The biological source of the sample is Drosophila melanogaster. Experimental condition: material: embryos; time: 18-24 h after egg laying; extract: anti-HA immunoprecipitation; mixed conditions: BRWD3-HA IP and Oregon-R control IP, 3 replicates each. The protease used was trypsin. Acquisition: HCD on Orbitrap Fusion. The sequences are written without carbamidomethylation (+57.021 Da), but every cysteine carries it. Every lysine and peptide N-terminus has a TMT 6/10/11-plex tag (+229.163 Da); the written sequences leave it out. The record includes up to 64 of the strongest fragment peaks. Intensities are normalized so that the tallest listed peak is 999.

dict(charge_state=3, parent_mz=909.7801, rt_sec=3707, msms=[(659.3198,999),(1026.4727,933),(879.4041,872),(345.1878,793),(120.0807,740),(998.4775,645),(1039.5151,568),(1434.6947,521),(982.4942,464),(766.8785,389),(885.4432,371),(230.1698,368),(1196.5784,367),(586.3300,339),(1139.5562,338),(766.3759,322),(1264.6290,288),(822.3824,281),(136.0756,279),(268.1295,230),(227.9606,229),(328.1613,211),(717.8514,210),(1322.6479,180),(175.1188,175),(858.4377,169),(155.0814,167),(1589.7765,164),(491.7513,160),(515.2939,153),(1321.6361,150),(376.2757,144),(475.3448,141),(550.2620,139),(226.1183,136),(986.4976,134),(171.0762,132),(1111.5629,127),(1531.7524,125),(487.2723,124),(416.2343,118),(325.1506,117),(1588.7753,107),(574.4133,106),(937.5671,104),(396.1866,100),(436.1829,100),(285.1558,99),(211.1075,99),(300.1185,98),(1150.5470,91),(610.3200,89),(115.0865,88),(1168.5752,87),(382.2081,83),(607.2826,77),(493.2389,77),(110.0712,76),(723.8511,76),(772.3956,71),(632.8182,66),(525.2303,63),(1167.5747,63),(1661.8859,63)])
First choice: GEAGDYGFIGPP(+15.99)GPQGPP(+15.99)GEAGLP(+15.99)GR - 75%
Marked peaks: 659.3198 -> b5+ | 1026.4727 -> b8+ | 879.4041 -> b7+ | 345.1878 -> y3+ | 120.0807 -> imm. F | 998.4775 -> a8+ | 1039.5151 -> y11+ | 1434.6947 -> y15+ | 982.4942 -> y10+ | 766.8785 -> y16++ isotope | 885.4432 -> y9+ | 230.1698 -> intact tag | 1196.5784 -> b10+ | 586.3300 -> y6+ | 1139.5562 -> b9+ | 766.3759 -> y16++ | 1264.6290 -> y13+ | 822.3824 -> b6+ | 136.0756 -> imm. Y | 268.1295 -> internal-GPP(+15.99) | 328.1613 -> y3-NH3+ | 717.8514 -> y15++ | 175.1188 -> y1+ | 155.0814 -> internal-GP | 1589.7765 -> y17+ isotope | 491.7513 -> y10++ | 515.2939 -> y5+ | 550.2620 -> internal-PP(+15.99)GPQG | 226.1183 -> internal-PQ | 171.0762 -> internal-P(+15.99)G | 1111.5629 -> a9+ | 1531.7524 -> y16+ | 487.2723 -> b3+ | 416.2343 -> b2+ | 325.1506 -> internal-GPP(+15.99)G | 1588.7753 -> y17+ | 396.1866 -> internal-P(+15.99)GPQ | 285.1558 -> y6-NH3++ | 211.1075 -> internal-PP(+15.99) | 300.1185 -> internal-P(+15.99)GE | 1150.5470 -> y12-NH3+ | 1168.5752 -> a10+ | 493.2389 -> internal-PP(+15.99)GPQ | 772.3956 -> y8+ | 632.8182 -> y13++ | 525.2303 -> internal-PP(+15.99)GEAG | 1167.5747 -> y12+